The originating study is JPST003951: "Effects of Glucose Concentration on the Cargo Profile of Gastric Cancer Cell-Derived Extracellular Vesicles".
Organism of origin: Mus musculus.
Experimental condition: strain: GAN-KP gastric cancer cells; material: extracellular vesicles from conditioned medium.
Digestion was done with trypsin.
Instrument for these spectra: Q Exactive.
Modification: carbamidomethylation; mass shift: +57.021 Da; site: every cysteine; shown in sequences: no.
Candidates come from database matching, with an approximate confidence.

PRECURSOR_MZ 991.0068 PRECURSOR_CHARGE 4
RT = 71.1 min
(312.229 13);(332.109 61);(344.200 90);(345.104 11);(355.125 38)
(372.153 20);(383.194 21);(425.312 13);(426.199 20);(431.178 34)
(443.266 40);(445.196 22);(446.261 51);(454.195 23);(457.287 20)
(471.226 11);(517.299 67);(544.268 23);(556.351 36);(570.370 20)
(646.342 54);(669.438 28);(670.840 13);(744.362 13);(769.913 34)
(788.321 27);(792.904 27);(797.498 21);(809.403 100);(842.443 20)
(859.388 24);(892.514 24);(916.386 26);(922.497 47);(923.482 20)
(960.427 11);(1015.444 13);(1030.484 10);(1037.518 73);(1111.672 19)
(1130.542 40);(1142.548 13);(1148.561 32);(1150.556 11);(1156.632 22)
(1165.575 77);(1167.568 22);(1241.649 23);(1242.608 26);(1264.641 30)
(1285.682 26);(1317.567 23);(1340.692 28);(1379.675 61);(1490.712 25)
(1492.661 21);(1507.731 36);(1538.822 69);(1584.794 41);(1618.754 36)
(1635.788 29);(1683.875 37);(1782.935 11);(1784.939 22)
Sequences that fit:
1. MLVVLLQGTRENDDVVSEDLVQQDVQDLYEAGELK | 0.99
Modified residues: none; Formula: C170H278N44O62S; Calculated mass: 3959.9674 Da; Precursor error: +7.7 ppm; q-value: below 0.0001; Residues the ladder does not order: M1-V3, G8-R10, E11-D14, S17-V21, G32-K35
Identified fragments:
- int LVV, 312.229
- int SED, 332.109
- b3, 344.200
- int NDD, 345.104
- int QQD, 372.153
- int LVVL, 425.312
- int VSED, 431.178
- b4, 443.266
- int SEDL, 445.196
- y4, 446.261
- y5, 517.299
- b5, 556.351
- y6, 646.342
- b6, 669.438
- b14²⁺, 792.904
- b7, 797.498
- y7, 809.403
- b15²⁺, 842.443
- y8, 922.497
- y9, 1037.518
- b10, 1111.672
- y20-H2O²⁺, 1130.542
- y10-NH3, 1148.561
- y10, 1165.575
- y11, 1264.641
- y12, 1379.675
- y13-NH3, 1490.712
- y13, 1507.731
- b14, 1584.794
- y14-NH3, 1618.754
- y14, 1635.788
- b15, 1683.875
- b16, 1782.935